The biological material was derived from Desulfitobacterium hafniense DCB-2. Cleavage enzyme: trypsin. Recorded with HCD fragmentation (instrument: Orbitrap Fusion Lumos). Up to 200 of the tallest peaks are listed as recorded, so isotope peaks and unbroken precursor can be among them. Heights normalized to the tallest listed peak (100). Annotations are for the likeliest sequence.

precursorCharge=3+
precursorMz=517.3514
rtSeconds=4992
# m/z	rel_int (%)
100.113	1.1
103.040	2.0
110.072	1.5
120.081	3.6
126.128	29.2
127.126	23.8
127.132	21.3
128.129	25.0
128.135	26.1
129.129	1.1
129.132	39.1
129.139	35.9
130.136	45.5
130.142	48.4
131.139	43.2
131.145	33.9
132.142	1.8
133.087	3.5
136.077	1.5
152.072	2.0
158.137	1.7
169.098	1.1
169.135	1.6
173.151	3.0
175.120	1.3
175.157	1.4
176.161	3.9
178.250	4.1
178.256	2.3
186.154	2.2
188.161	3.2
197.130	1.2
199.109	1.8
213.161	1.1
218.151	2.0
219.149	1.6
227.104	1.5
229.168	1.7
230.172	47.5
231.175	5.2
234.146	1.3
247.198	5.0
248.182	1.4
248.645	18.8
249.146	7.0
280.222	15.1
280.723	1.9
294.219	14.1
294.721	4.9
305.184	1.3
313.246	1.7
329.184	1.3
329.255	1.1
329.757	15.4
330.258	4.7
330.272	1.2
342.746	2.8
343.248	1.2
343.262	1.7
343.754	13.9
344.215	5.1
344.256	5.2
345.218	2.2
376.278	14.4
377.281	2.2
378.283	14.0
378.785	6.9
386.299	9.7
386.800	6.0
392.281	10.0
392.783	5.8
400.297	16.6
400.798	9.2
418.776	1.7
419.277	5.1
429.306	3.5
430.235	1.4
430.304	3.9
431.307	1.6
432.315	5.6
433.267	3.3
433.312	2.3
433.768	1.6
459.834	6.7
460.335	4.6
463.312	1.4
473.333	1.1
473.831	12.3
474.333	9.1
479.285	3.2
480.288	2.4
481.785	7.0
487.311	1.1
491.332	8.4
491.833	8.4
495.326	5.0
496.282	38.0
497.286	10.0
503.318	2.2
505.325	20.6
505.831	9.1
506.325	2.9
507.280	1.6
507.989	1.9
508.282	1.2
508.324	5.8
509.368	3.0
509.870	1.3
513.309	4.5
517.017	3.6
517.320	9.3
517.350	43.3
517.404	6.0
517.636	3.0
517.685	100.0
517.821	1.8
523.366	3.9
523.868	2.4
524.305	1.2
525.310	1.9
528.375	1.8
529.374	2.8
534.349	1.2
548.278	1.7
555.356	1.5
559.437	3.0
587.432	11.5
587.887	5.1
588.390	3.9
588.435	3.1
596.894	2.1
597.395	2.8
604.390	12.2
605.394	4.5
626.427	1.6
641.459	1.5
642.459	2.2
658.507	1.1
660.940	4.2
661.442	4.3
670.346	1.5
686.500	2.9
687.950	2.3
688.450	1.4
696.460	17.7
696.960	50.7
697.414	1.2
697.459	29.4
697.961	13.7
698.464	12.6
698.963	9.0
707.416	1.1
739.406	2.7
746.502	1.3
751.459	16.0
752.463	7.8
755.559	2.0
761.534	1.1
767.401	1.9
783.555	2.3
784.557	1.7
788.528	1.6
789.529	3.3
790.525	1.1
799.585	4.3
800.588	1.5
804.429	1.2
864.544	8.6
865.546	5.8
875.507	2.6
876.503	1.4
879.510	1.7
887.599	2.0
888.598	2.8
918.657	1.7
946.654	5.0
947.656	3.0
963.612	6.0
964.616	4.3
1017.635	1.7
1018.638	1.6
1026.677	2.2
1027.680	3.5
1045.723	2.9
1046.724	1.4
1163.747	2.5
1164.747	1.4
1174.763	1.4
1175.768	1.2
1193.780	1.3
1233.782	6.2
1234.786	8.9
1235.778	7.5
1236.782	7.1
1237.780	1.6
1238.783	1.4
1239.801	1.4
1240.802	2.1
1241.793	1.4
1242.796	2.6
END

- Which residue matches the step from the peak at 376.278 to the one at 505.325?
  The spacing comes out at 129.047. That corresponds to glutamate (E), residue mass 129.043.

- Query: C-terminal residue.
  Residue: lysine (K).

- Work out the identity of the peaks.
  m/z 376.278: y1 +K[+229.1629]
m/z 505.325: y2 +E
m/z 604.390: y3 +V
m/z 751.459: y4 +F
m/z 864.544: y5 +L
m/z 963.612: y6 +V
m/z 587.432: b1 +[+229.1629]-K[+229.1629]
m/z 294.219: b1^2+
m/z 686.500: b2 +V
m/z 343.754: b2^2+
m/z 799.585: b3 +L
m/z 400.297: b3^2+
m/z 946.654: b4 +F
m/z 473.831: b4^2+
m/z 1045.723: b5 +V
m/z 523.366: b5^2+
m/z 1174.763: b6 +E
m/z 587.887: b6^2+
m/z 487.311: y2-18
m/z 559.437: a1
m/z 658.507: a2
m/z 918.657: a4
m/z 517.350: parent^3+
m/z 120.081: imm(F)
m/z 230.172: intact tag
m/z 126.128: tag reporter
m/z 127.126: tag reporter
m/z 127.132: tag reporter
m/z 128.129: tag reporter
m/z 128.135: tag reporter
m/z 129.129: tag reporter
m/z 129.132: tag reporter
m/z 129.139: tag reporter
m/z 130.136: tag reporter
m/z 130.142: tag reporter
m/z 131.139: tag reporter
m/z 131.145: tag reporter
m/z 132.142: tag reporter isotope
m/z 231.175: intact tag isotope
m/z 294.721: b1^2+ isotope
m/z 344.256: b2^2+ isotope
m/z 377.281: y1 isotope
m/z 400.798: b3^2+ isotope
m/z 474.333: b4^2+ isotope
m/z 506.325: y2 isotope
m/z 523.868: b5^2+ isotope
m/z 588.390: b6^2+ isotope
m/z 588.435: b1 isotope
m/z 605.394: y3 isotope
m/z 752.463: y4 isotope
m/z 800.588: b3 isotope
m/z 865.546: y5 isotope
m/z 947.656: b4 isotope
m/z 964.616: y6 isotope
m/z 1046.724: b5 isotope
m/z 1175.768: b6 isotope

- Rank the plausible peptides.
  [+229.1629]-K[+229.1629]VLFVEK[+229.1629] (0.99)